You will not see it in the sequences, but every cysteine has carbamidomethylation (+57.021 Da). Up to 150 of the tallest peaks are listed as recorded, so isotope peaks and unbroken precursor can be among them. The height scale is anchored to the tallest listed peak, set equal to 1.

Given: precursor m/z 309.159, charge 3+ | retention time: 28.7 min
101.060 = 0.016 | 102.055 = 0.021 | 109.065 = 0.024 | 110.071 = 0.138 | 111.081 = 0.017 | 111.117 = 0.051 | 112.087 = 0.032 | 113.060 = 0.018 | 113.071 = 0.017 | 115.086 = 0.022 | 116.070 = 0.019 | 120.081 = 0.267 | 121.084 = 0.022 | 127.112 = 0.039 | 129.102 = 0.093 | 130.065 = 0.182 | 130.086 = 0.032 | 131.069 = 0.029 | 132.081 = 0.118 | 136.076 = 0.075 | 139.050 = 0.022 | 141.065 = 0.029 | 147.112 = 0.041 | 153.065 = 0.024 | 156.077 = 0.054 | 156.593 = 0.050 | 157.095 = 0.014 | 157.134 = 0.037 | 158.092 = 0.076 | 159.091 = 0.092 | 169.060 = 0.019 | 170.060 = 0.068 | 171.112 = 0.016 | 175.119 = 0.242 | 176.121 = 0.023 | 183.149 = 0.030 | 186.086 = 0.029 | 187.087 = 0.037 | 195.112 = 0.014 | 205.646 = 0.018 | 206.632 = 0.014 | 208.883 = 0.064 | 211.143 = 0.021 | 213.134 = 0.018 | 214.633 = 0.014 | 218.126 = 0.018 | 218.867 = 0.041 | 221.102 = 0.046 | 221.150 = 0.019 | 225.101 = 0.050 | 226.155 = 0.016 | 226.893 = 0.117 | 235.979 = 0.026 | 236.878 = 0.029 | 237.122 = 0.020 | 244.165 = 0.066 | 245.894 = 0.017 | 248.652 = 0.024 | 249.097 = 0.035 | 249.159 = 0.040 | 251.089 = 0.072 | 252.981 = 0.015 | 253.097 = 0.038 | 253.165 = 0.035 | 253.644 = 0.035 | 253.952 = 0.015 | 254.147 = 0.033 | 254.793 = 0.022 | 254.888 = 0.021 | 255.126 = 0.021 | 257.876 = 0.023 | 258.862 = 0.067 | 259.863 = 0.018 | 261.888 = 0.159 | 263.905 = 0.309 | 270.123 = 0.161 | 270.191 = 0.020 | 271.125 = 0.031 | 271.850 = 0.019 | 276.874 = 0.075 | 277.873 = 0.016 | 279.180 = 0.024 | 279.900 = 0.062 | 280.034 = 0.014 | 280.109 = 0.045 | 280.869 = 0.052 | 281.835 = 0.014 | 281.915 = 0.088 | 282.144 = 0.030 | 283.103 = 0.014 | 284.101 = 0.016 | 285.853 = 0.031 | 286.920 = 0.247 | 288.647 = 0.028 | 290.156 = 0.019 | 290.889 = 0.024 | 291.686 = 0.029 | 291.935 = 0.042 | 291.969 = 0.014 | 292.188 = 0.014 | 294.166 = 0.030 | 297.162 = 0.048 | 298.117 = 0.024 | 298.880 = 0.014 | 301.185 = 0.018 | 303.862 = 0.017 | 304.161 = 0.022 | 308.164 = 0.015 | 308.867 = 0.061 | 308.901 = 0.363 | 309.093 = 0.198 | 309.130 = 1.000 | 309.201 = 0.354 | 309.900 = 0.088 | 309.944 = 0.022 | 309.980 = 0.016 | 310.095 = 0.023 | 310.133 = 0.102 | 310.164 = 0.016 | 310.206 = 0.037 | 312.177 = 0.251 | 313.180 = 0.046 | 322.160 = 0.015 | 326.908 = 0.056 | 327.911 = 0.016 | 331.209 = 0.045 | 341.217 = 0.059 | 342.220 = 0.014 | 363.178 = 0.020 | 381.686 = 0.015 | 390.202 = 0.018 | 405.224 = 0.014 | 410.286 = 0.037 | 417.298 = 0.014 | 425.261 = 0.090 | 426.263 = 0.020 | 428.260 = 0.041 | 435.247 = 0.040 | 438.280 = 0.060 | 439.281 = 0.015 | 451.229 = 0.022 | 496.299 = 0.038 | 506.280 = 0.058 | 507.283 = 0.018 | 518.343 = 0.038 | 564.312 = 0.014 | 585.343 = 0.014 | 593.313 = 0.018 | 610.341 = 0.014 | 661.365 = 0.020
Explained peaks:
175.119  y1 +R
312.177  y2 +H
156.593  y2^2
425.261  y3 +I
213.134  y3^2
496.299  y4 +A
248.652  y4^2
610.341  y5 +N
158.092  y1-NH3
294.166  y2-H2O
593.313  y5-NH3
297.162  y5-NH3^2
390.202  y6-NH3^2
298.117  b2-H2O
102.055  a1
110.071  Imm-H
112.087  Imm-R-NH3
159.091  Imm-W
157.095  y2^2+i
176.121  y1+i
313.180  y2+i
426.263  y3+i
Best candidate: EWNAIHR
P(correct): 0.90
Elemental formula: C41H60N14O11 | Cleavages seen: 5 of 6 | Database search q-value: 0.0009 | Neutral mass: 924.455 Da | Order not shown by the fragments: E1-W2

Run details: Digestion was done with trypsin. MS2 spectra: HCD, acquired on Q Exactive HF.